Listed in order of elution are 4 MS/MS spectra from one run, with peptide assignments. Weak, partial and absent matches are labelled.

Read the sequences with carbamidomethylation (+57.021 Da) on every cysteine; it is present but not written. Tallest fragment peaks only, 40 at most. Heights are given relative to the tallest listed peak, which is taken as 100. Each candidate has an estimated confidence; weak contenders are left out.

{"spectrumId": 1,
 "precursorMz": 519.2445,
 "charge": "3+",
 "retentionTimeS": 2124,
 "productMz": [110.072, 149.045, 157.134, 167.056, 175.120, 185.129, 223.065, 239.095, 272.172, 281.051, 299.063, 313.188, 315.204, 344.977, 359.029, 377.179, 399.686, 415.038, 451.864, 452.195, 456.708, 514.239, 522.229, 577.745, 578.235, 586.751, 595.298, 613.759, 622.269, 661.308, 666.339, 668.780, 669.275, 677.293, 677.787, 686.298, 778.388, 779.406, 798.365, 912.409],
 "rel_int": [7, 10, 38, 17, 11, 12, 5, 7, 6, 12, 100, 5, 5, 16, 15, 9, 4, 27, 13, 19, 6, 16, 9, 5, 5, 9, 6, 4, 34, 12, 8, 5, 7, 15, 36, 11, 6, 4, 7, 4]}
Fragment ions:
- Imm-H, 110.072
- a2, 157.134
- y1, 175.120
- b2, 185.129
- b3, 313.188
- y3, 377.179
- y6 2+, 399.686
- y7 2+, 456.708
- y4, 514.239
- y8 2+, 522.229
- y9-H2O 2+, 577.745
- y9-NH3 2+, 578.235
- y9 2+, 586.751
- y10-NH3 2+, 613.759
- y10 2+, 622.269
- y5, 661.308
- y11-H2O 2+, 677.293
- y11-NH3 2+, 677.787
- y11 2+, 686.298
- y6, 798.365
- y7, 912.409
Best match: ALQAEMNHFHSN[+0.9840]R - 99%

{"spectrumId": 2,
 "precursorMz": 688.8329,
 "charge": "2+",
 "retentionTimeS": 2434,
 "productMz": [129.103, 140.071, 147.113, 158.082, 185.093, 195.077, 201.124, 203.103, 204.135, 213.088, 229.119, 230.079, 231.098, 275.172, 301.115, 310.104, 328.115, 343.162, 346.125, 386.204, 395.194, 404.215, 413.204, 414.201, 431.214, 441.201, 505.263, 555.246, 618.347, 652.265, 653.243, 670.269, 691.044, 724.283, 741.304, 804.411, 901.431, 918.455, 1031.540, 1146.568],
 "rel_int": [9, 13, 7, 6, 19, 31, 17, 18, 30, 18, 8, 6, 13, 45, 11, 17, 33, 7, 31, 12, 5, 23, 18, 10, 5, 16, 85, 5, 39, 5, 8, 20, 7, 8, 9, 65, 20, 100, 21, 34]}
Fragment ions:
- y1-H2O, 129.103
- y1, 147.113
- int. DL-CO, 201.124
- a2, 203.103
- y2, 204.135
- b2-H2O, 213.088
- int. DL, 229.119
- int. ND, 230.079
- b2, 231.098
- y3, 275.172
- int. NDA, 301.115
- b3-H2O, 328.115
- int. DLN, 343.162
- b3, 346.125
- y4-H2O, 386.204
- y4, 404.215
- int. LNDA, 414.201
- b4-H2O, 441.201
- y5, 505.263
- b5-H2O, 555.246
- y6, 618.347
- b6-H2O, 670.269
- b7-H2O, 741.304
- y8, 804.411
- y9-NH3, 901.431
- y9, 918.455
- y10, 1031.540
- y11, 1146.568
Best match: ETDLNDAITEAGK - 99%

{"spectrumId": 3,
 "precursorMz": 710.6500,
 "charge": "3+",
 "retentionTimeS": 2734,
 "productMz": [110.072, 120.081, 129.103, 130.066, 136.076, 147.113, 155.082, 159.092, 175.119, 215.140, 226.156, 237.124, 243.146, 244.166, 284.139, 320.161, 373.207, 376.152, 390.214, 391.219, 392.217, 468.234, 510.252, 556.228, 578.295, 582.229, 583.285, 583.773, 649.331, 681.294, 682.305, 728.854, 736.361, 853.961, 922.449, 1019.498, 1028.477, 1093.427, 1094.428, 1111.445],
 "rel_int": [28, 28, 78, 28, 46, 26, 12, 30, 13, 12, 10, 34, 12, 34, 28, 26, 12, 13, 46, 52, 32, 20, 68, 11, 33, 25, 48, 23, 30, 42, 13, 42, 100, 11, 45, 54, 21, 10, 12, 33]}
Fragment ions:
- Imm-H, 110.072
- y1-H2O, 129.103
- y1, 147.113
- Imm-W, 159.092
- int. PW, 284.139
- y4, 392.217
- y9 2+, 510.252
- b11 2+, 556.228
- y5, 578.295
- b5, 582.229
- y6, 649.331
- b6, 681.294
- y7, 736.361
- y8, 922.449
- y9, 1019.498
- b11-H2O, 1093.427
- b11-NH3, 1094.428
- b11, 1111.445
Best match: SN[+0.9840]NHQVGSGNDPWSAWSASK - 35%; or SNN[+0.9840]HQVGSGNDPWSAWSASK - 30%; or SNNHQ[+0.9840]VGSGNDPWSAWSASK - 20%
The peaks do not settle the modification site.

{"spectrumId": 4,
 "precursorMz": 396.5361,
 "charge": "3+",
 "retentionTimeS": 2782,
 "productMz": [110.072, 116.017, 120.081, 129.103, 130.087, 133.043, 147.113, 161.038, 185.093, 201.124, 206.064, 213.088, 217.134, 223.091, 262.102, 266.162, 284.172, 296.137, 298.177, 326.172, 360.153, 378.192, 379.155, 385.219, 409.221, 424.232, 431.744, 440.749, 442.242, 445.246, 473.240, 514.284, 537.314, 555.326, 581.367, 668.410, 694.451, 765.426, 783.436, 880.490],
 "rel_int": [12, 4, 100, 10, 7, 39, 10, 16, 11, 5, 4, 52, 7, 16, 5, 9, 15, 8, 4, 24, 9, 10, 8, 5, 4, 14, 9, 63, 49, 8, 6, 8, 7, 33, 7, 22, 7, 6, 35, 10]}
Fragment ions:
- Imm-H, 110.072
- Imm-F, 120.081
- y1-H2O, 129.103
- y1-NH3, 130.087
- a1, 133.043
- y1, 147.113
- int. PD-CO, 185.093
- int. PD, 213.088
- y2-H2O, 266.162
- y2, 284.172
- int. GTH, 296.137
- int. PDI, 326.172
- int. FPD, 360.153
- y3, 385.219
- int. IGTH, 409.221
- y4-H2O, 424.232
- y8-H2O 2+, 431.744
- y8 2+, 440.749
- y4, 442.242
- int. FPDI, 473.240
- y9 2+, 514.284
- y5-H2O, 537.314
- y5, 555.326
- y6, 668.410
- y7-H2O, 765.426
- y7, 783.436
- y8, 880.490
Best match: CFPDIIGTHK - 99%

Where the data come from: The biological material was derived from Homo sapiens. Precursors were fragmented using HCD.